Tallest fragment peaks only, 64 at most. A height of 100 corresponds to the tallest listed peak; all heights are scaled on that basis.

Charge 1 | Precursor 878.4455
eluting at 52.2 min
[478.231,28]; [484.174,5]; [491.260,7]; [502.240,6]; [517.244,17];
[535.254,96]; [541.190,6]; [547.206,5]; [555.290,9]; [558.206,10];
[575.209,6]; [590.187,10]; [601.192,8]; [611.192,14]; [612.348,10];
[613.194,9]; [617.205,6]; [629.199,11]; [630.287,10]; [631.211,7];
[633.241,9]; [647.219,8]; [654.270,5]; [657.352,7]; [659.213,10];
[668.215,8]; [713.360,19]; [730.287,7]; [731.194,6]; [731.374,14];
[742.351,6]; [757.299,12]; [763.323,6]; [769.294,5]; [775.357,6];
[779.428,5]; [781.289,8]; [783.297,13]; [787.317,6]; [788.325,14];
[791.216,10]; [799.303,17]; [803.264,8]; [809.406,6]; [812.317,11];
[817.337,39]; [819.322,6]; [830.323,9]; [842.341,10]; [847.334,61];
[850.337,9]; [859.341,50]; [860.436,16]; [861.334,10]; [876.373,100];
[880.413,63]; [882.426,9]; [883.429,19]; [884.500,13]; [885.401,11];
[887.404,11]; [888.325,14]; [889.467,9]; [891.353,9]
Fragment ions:
mz,ion
478.231,y5
535.254,y6
731.374,y8
555.290,b6
713.360,b8
517.244,y6-H2O
860.436,parent-H2O
Leading candidate: FPVGPGTGF, 0.99
Modifications: none
Chemical formula: C43H59N9O11
Precursor mass error: +5.5 ppm
Intensity explained: 20%
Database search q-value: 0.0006
Source protein: Derlin-1 (DERL1, Q9BUN8)
Position in protein: 62-70
Protein's organism: Homo sapiens
Observed mass: 877.438 Da

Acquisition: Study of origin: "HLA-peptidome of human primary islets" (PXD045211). Sample: Homo sapiens. Sample conditions: material: pancreatic islets; clinical group: non-diabetic donor; treatment: none (untreated); extract: HLA class I-bound peptides (W6/32 immunoprecipitation). Was there a digestion step? No, the peptides were measured without protease treatment. Instrument for these spectra: timsTOF SCP.